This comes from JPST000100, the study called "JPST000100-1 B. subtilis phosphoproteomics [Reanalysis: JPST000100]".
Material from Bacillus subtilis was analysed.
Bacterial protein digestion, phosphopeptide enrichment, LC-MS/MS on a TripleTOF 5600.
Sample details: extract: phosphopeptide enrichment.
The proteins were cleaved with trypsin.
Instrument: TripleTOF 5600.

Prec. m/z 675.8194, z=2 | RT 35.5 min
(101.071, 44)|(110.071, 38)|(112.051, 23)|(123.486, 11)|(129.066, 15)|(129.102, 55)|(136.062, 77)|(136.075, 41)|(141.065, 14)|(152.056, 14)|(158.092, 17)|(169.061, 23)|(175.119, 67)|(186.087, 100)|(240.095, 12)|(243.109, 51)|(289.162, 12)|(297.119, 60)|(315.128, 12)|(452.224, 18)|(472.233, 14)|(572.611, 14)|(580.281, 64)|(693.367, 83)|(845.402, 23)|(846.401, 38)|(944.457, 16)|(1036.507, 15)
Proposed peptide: EGQEDVIQYNR
Probability correct: 99%
Also possible: none close
Modifications: none
Calculated monoisotopic mass: 1349.6212 Da
Backbone bonds with an ion: 6 of 10
Protein's organism: Bacillus subtilis
Stretches of unproven order: E1-Q3, E4-V6
Marked peaks: 101.071 Imm-Q; 136.075 Imm-Y; 158.092 y1-17; 169.061 b2-18; 175.119 y1; 186.087 GQ internal; 289.162 y2; 297.119 b3-18; 315.128 b3; 452.224 y3; 580.281 y4; 693.367 y5; 1036.507 y8